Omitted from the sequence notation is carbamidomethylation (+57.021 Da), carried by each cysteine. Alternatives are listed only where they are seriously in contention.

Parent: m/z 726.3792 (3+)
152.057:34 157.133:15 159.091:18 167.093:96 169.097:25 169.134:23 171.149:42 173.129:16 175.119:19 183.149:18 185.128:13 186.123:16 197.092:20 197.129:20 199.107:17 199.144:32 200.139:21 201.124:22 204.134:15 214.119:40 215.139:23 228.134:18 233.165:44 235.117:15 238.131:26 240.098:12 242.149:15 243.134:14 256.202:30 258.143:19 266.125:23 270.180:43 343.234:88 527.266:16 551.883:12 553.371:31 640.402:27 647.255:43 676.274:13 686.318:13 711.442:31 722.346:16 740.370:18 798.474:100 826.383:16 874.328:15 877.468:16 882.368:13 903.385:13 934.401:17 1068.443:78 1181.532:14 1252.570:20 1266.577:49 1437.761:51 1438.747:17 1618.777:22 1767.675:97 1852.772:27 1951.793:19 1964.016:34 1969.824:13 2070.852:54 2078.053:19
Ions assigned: 343.234 y3, 553.371 y5, 640.402 y6, 711.442 y7, 798.474 y8, 1437.761 y14, 1964.016 y18, 2078.053 y19, 214.119 b2, 740.370 b6, 1266.577 b11, 197.092 b2-NH3, 186.123 a2
Rank 1: VNFEIHPEGENISASPLPVK
Conf.: probable, 90%
Other candidates: nothing close
Chemical formula: C98H153N25O31
Error: -0.3 ppm
Explained intensity: 29%
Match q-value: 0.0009
Protein: Neuroblastoma amplified sequence (Nbas, E9Q411)
Protein positions: 1368-1387
Neutral mass: 2176.116 Da

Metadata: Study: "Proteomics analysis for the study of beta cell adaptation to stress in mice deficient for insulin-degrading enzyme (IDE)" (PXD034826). Sample source (organism): Mus musculus. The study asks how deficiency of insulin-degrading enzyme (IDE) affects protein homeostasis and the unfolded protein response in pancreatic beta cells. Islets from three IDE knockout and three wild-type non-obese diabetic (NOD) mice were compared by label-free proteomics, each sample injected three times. Recorded for this sample: strain: NOD; material: pancreatic islets. The digest was prepared with trypsin. Analysis was carried out on timsTOF. Peaks come from MaxQuant's processed lists, in which most multiply charged fragments are given as 1+.